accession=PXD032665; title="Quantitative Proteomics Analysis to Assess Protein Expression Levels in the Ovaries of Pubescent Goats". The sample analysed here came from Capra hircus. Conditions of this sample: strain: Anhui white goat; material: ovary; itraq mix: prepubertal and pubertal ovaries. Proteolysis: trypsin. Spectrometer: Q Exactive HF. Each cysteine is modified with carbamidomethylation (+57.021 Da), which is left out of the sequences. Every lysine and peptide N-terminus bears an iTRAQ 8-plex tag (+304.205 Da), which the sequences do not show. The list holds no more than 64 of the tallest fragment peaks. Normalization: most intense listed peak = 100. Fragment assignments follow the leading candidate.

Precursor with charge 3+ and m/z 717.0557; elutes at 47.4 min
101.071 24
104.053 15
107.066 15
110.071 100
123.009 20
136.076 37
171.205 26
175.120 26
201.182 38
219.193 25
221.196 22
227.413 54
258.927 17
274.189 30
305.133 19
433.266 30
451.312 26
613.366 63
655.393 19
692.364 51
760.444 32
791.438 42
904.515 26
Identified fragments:
y1 +R	175.120
y2 +V	274.189
y5 +PIE	613.366
y6 +F	760.444
b1 +Q	433.266
b3 +MQ	692.364
b4 +V	791.438
b5 +L	904.515
imm Q	101.071
imm M	104.053
imm H	110.071
imm Y	136.076
Leading candidate: QMQVLYGQHFPIEVR
Confidence: 0.99
Precursor error: -0.2 ppm
Share of listed intensity explained: 63%
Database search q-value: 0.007
Stretches of unproven order: M2-Q3, Y6-H9, P11-E13